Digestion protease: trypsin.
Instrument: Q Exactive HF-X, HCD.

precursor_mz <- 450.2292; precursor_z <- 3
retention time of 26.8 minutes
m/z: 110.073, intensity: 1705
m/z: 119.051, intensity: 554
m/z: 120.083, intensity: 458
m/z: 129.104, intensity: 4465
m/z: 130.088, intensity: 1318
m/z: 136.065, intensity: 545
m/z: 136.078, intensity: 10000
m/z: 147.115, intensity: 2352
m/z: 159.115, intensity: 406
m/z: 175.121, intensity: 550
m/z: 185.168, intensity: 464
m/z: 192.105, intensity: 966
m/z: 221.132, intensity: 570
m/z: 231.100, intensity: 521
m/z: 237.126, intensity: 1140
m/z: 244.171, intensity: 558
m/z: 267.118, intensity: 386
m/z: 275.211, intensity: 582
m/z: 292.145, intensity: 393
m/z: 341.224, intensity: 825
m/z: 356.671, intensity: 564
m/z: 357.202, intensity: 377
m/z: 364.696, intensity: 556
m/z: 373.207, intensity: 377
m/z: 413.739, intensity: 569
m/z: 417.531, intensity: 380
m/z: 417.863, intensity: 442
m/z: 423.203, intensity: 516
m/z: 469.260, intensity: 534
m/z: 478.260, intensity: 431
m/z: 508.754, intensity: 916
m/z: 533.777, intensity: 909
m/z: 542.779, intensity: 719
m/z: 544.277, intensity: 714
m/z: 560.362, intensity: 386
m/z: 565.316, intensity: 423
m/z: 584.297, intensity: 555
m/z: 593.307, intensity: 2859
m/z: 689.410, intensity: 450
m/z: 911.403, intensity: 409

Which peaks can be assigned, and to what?
147.115 is y1 +K, 275.211 is y2 +K, 560.362 is y4 +WV, 689.410 is y5 +E, 413.739 is y6(2+) +H, 478.260 is y7(2+) +E, 542.779 is y8(2+) +E, 593.307 is y9(2+) +T, 129.104 is y1-H2O, 130.088 is y1-NH3, 469.260 is y7-H2O(2+), 533.777 is y8-H2O(2+), 584.297 is y9-H2O(2+), 237.126 is a2, 231.100 is int(TE), 110.073 is Imm-H, 136.078 is Imm-Y

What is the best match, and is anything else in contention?
1. YTEEHEWVKK (confident, 99%)

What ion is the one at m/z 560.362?
m/z 560.362 represents y4, namely the last 4 residues (WVKK), charge 1+.